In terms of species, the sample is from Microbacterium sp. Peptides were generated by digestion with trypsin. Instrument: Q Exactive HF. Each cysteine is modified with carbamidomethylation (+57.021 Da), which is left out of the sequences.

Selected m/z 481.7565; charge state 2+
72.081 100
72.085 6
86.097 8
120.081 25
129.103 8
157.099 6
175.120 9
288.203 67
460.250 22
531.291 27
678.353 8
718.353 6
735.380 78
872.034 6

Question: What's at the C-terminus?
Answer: R = arginine.

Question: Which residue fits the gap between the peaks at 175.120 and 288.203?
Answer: The spacing comes out at 113.083. That corresponds to leucine or isoleucine (L/I), residue mass 113.084.

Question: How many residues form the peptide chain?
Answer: Length: 10 residues.

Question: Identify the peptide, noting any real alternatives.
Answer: AGVGFAGDLR - 99%

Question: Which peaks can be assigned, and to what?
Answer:
- 72.081: V immonium
- 86.097: L/I immonium
- 120.081: F immonium
- 175.120: y1+
- 288.203: y2+
- 460.250: y4+
- 531.291: y5+
- 678.353: y6+
- 718.353: y7-NH3+
- 735.380: y7+

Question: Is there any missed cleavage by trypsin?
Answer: Missed cleavages: none.